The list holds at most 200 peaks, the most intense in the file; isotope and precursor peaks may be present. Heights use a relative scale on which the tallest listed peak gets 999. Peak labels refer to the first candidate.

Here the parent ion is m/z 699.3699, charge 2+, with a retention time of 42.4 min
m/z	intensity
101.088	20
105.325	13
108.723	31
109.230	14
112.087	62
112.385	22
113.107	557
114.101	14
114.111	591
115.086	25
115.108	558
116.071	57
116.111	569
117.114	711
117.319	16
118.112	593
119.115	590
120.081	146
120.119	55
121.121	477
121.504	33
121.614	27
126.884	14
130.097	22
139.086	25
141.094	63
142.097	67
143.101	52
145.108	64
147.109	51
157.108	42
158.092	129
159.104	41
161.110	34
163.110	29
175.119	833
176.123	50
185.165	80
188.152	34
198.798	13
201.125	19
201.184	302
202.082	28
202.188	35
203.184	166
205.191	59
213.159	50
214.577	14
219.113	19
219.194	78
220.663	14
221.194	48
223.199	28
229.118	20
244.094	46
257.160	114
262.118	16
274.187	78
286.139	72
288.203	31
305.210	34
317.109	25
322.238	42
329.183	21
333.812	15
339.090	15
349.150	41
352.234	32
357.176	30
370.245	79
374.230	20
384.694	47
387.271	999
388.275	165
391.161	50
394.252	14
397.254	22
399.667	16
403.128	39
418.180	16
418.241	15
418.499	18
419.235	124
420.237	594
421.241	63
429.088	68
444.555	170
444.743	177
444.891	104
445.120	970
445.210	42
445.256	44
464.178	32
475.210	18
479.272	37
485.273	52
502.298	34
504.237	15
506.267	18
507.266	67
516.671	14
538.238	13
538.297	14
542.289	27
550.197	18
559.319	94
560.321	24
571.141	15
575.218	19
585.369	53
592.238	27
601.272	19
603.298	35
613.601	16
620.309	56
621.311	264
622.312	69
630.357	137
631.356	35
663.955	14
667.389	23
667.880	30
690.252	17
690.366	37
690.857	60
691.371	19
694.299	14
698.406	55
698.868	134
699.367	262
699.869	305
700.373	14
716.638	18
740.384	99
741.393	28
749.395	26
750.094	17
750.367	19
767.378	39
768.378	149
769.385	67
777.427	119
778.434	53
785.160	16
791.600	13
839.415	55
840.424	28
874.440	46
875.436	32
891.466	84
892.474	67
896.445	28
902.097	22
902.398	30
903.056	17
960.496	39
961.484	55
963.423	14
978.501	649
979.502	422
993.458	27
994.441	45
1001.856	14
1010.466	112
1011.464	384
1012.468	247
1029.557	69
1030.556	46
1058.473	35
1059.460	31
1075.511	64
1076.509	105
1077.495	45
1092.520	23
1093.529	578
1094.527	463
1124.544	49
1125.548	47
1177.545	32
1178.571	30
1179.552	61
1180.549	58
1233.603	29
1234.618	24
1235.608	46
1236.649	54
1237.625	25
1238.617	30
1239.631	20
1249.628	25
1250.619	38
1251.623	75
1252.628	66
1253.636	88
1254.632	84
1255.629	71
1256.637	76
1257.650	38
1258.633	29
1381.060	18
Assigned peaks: 175.119 [y1 +R]; 274.187 [y2 +V]; 387.271 [y3 +L]; 502.298 [y4 +D]; 559.319 [y5 +G]; 630.357 [y6 +A]; 777.427 [y7 +F]; 891.466 [y8 +N]; 978.501 [y9 +S]; 420.237 [b1 +[iTRAQ8plex]-D]; 507.266 [b2 +S]; 621.311 [b3 +N]; 768.378 [b4 +F]; 839.415 [b5 +A]; 896.445 [b6 +G]; 1011.464 [b7 +D]; 1124.544 [b8 +L]; 157.108 [y1-H2O]; 158.092 [y1-NH3]; 257.160 [y2-NH3]; 370.245 [y3-NH3]; 485.273 [y4-NH3]; 542.289 [y5-NH3]; 874.440 [y8-NH3]; 960.496 [y9-H2O]; 961.484 [y9-NH3]; 603.298 [b3-H2O]; 750.367 [b4-H2O]; 993.458 [b7-H2O]; 994.441 [b7-NH3]; 479.272 [a2]; 740.384 [a4]; 690.366 [p-H2O++]; 690.857 [p-NH3++]; 699.367 [p++]; 185.165 [int LV-CO]; 201.125 [int DL-CO]; 202.082 [int SN]; 213.159 [int LV]; 219.113 [int FA]; 229.118 [int DL]; 244.094 [int AGD]; 262.118 [int NF]; 286.139 [int GDL]; 349.150 [int SNF]; 357.176 [int AGDL]; 391.161 [int FAGD]; 112.087 [imm R-NH3]; 305.210 [cleaved tag]; 113.107 [reporter ion]; 114.101 [reporter ion]; 114.111 [reporter ion]; 115.108 [reporter ion]; 116.111 [reporter ion]; 117.114 [reporter ion]; 118.112 [reporter ion]; 119.115 [reporter ion]; 120.119 [reporter ion]; 121.121 [reporter ion]; 176.123 [y1 isotope]; 388.275 [y3 isotope]; 421.241 [b1 isotope]; 560.321 [y5 isotope]; 622.312 [b3 isotope]; 631.356 [y6 isotope]; 691.371 [p-NH3++ isotope]; 699.869 [p++ isotope]; 700.373 [p++ 2nd isotope]; 741.393 [a4 isotope]; 769.385 [b4 isotope]; 778.434 [y7 isotope]; 840.424 [b5 isotope]; 875.436 [y8-NH3 isotope]; 892.474 [y8 isotope]; 979.502 [y9 isotope]; 1012.468 [b7 isotope]; 1125.548 [b8 isotope]
Candidate: [iTRAQ8plex]-DSNFAGDLVR
Estimated confidence: 0.99
Mods: an iTRAQ 8-plex tag on the N-terminus; Molecular formula: C53[13C]7H96N17[15N]O20; Calculated mass: 1396.7253 Da; Precursor error: -0.1 ppm; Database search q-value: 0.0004; Order not shown by the fragments: none

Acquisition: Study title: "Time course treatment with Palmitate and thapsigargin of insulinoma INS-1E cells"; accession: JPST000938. The specimen is from Rattus rattus. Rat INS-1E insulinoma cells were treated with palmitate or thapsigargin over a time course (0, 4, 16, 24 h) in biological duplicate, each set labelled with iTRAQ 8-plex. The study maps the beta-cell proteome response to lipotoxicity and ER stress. The protease here was trypsin. Data were collected with HCD fragmentation on LTQ Orbitrap Velos.